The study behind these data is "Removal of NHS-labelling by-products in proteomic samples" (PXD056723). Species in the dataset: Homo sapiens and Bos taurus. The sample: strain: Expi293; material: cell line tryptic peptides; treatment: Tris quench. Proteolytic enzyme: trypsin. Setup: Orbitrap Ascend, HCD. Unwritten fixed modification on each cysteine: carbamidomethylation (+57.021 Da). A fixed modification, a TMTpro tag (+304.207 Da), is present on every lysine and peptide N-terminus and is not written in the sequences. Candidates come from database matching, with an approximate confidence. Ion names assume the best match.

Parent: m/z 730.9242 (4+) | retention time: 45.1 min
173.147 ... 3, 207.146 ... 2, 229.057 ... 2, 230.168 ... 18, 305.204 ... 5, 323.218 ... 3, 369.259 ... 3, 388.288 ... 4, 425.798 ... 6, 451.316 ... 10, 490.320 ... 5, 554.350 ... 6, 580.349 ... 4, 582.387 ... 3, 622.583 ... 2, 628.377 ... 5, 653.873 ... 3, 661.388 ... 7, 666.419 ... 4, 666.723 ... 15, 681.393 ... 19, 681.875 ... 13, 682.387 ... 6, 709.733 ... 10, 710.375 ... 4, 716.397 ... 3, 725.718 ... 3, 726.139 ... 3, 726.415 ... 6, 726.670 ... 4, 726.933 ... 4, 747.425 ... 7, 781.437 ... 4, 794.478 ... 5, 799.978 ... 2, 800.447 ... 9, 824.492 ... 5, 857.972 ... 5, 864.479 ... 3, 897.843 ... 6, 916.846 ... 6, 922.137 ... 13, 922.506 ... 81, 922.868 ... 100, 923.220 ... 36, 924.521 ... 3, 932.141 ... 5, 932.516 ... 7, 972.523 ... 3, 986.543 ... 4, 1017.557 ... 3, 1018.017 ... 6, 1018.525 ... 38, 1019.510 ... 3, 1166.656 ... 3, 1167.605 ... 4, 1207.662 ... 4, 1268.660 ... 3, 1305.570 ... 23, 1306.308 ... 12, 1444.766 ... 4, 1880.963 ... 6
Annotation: {"369.259": "b1²⁺", "425.798": "b2²⁺", "451.316": "y1", "490.320": "b3²⁺", "554.350": "b4²⁺", "580.349": "y2", "628.377": "b8³⁺", "661.388": "b6²⁺", "666.723": "b9³⁺", "681.393": "y3", "709.733": "b10³⁺", "726.415": "precursor-H2O⁴⁺", "726.670": "precursor-NH3⁴⁺", "747.425": "b11³⁺", "794.478": "y4", "800.447": "y8²⁺", "857.972": "y9²⁺", "1167.605": "y7"}
Interpretation: KIEQVDKEDEITEK (secure, 99%)
Mods: only the fixed ones; Theoretical neutral mass: 2919.6911 Da; Precursor error: -8.0 ppm; Backbone bonds with an ion: 13 of 13; Species: Homo sapiens; Measured neutral mass: 2919.668 Da